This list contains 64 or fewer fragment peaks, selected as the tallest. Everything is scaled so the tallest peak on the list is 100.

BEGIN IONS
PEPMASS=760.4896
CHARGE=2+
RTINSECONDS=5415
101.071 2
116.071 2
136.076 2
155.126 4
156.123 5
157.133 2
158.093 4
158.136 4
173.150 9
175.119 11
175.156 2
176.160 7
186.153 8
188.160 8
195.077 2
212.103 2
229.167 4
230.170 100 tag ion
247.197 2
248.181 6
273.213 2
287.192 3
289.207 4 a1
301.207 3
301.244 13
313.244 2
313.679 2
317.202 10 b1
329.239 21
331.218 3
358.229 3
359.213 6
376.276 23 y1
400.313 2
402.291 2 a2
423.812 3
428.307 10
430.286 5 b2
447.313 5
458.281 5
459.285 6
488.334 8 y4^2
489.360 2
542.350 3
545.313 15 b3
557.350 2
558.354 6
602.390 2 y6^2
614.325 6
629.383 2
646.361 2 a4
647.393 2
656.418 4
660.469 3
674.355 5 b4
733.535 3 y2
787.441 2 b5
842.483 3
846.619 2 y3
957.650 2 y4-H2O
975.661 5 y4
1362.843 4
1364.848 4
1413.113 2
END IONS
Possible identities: {"(tmt)-SLDELK(tmt)K(tmt)": "98%"}
Mods: a TMT 6/10/11-plex tag on the N-terminus, a TMT 6/10/11-plex tag on K6 and a TMT 6/10/11-plex tag on K7 | Elemental formula: C60[13C]12H125N12[15N]3O19 | Theoretical neutral mass: 1518.9590 Da | Precursor mass error: +3.7 ppm | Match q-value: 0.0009 | Residues whose order the peaks leave open: none

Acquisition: Source species: Emiliania huxleyi. Protease for the digest: trypsin. The measurements used Q Exactive HF as the mass spectrometer and HCD for fragmentation.